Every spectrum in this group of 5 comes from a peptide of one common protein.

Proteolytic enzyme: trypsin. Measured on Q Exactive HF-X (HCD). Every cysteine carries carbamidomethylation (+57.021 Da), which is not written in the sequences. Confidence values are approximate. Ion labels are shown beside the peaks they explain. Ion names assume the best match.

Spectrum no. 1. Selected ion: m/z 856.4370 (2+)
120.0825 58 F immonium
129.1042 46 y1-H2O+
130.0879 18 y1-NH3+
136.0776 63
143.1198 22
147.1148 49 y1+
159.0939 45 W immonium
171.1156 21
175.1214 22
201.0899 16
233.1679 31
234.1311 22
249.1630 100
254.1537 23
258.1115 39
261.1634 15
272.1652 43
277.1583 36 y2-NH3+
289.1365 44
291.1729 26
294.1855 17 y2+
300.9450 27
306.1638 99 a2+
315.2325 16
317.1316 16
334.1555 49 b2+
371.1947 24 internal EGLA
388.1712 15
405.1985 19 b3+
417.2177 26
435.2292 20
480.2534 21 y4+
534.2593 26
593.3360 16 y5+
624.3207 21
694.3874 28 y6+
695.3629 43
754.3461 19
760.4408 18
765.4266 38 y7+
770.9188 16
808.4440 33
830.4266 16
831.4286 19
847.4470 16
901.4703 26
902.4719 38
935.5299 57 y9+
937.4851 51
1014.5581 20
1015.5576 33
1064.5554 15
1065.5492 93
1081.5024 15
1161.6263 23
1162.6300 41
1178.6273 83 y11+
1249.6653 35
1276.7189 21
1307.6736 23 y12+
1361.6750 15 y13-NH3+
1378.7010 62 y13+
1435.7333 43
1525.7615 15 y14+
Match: WFAENEGLATLDAFK
Match probability: 0.99
Next best: -

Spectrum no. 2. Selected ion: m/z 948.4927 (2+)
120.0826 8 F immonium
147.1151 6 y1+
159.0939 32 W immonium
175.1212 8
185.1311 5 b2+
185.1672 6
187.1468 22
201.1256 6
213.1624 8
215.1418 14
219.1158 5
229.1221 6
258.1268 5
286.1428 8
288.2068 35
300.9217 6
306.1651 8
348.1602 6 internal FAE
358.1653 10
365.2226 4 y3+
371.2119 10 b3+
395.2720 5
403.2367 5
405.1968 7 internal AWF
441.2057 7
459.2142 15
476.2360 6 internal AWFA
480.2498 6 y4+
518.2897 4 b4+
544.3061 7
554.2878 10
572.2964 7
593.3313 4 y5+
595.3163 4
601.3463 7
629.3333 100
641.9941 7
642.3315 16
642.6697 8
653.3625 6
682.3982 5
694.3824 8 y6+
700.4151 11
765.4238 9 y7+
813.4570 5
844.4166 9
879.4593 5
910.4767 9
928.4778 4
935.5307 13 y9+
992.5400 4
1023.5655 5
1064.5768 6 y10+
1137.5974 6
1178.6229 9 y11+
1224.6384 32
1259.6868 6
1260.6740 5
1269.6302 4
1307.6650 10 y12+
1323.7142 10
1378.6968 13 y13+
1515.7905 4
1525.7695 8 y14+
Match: IAWFAENEGLATLDAFK
Match probability: 0.99
Next best: -

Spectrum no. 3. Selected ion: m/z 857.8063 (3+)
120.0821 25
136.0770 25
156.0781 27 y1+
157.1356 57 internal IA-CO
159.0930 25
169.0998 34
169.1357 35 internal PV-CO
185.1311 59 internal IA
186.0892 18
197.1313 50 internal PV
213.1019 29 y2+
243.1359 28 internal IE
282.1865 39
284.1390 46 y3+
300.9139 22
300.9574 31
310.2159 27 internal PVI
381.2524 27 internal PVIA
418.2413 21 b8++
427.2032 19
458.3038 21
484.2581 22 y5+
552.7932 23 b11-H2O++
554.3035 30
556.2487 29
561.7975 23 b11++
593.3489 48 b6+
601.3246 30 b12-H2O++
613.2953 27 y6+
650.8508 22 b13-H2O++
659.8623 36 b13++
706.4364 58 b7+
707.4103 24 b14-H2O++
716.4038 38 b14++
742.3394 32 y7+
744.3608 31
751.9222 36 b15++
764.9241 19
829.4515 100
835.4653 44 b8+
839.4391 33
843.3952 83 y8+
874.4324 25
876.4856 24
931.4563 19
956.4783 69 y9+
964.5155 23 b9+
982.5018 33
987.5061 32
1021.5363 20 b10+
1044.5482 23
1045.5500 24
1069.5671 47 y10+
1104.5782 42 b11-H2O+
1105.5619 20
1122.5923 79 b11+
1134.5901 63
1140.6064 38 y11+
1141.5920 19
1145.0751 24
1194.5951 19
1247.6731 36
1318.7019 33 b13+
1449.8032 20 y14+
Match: HGTIALIEEGTPVIAIITEESIAGH
Match probability: 0.99
Next best: -

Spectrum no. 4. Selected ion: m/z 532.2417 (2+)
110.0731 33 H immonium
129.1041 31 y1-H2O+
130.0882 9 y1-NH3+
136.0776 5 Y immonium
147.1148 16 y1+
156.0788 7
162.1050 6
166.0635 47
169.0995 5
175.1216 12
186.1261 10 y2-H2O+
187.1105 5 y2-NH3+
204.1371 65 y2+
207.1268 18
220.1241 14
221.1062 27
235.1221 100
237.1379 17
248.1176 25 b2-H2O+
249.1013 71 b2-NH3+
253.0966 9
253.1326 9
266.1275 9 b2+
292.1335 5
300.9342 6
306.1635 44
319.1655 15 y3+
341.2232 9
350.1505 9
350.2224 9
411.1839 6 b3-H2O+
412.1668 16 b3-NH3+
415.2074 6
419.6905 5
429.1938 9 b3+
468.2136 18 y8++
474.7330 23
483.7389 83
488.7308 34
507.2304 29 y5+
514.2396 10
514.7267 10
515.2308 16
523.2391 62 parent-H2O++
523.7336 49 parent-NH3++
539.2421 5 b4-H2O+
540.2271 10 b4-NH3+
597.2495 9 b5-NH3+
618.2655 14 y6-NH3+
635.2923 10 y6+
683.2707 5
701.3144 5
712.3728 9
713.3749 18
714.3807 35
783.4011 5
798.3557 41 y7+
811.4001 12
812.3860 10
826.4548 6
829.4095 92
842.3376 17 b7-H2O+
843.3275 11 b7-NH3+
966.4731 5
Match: QHYQGMDGK
Match probability: 0.99
Next best: -

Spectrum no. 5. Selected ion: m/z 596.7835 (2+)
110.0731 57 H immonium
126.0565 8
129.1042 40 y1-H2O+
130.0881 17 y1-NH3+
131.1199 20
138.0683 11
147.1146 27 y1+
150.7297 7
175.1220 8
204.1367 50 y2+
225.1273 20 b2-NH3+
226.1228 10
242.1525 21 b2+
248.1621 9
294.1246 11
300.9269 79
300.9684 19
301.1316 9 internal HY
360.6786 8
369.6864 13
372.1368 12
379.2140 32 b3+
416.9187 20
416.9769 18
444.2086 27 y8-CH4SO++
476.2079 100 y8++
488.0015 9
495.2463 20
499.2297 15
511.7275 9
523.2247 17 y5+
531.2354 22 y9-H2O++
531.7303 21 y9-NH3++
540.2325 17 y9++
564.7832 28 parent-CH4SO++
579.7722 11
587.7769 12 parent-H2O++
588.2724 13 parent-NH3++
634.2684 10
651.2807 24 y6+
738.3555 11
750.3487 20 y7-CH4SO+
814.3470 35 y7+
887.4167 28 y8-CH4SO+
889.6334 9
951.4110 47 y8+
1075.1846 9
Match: IQHYQGM[Oxidation]DGK
Match probability: 0.99
Next best: -

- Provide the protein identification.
  Glutamine--fructose-6-phosphate aminotransferase [isomerizing] (glmS, A0AAW9JYT9, Carnobacterium maltaromaticum).

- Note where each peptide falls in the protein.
  IAWFAENEGLATLDAFK (132-148), WFAENEGLATLDAFK (134-148), IQHYQGMDGK (269-278), QHYQGMDGK (270-278), HGTIALIEEGTPVIAIITEESIAGH (502-526).

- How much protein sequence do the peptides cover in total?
  In residues: 52 of 602, or 9%.